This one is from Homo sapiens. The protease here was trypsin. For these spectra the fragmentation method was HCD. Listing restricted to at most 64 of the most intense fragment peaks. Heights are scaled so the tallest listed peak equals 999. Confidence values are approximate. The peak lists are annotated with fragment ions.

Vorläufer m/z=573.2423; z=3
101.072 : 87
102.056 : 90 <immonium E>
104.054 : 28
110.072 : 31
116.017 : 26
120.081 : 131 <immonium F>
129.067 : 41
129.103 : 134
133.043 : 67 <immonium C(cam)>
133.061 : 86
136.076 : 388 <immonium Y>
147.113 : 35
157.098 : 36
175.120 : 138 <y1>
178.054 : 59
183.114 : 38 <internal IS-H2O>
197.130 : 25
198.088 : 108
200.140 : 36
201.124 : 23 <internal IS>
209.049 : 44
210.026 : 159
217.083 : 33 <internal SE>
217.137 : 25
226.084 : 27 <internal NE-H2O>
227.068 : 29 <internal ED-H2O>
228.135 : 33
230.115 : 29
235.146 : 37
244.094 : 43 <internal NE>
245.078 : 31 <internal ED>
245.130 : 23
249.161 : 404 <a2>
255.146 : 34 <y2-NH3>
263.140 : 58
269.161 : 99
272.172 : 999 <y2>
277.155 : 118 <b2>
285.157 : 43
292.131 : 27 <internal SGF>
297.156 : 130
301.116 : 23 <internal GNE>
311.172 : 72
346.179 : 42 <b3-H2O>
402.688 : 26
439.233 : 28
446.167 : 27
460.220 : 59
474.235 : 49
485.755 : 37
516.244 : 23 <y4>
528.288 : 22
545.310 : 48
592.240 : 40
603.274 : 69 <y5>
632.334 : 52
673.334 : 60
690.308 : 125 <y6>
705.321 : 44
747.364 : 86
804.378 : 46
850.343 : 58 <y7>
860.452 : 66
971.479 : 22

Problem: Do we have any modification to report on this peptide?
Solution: Yes, it is modified: carbamidomethylation on C9.

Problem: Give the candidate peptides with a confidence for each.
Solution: YISGFGNEC(cam)SSEDPR
Certainty: 0.99